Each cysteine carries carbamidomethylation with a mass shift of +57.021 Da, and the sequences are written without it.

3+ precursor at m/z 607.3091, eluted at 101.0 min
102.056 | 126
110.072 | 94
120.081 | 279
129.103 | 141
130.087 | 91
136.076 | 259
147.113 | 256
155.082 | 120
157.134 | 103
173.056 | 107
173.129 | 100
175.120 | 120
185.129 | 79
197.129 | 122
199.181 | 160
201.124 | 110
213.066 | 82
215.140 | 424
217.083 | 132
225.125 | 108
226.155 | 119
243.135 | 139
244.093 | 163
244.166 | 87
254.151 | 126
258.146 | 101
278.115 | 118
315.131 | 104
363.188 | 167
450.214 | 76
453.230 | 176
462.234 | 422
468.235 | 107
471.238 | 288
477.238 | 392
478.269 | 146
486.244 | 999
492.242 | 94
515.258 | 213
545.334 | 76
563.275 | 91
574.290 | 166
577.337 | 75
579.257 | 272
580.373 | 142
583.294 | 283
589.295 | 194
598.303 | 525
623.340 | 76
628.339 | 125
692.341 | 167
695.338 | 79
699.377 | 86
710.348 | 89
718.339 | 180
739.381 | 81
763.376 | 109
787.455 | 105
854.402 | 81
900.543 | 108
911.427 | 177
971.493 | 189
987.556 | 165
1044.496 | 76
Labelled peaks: {"y1": 175.120, "y3": 450.214, "y4": 579.257, "y5": 692.341, "y6": 763.376, "b2": 243.135, "y4-CH4SO": 515.258, "y5-CH4SO": 628.339, "y6-CH4SO": 699.377, "y9-CH4SO": 1044.496, "y12-H2O^2": 695.338, "b2-H2O": 225.125, "a1": 102.056, "a2": 215.140}
Best match: ELGLTVVTDEAIEQM[Oxidation]R, fairly confident
Modified residues: oxidation on M15
Elemental formula: C76H130N20O29S
Calculated monoisotopic mass: 1818.9033 Da
Matched intensity: 20%
Measured neutral mass: 1818.905 Da

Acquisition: The proteins underwent trypsin digestion. Precursors were fragmented using HCD.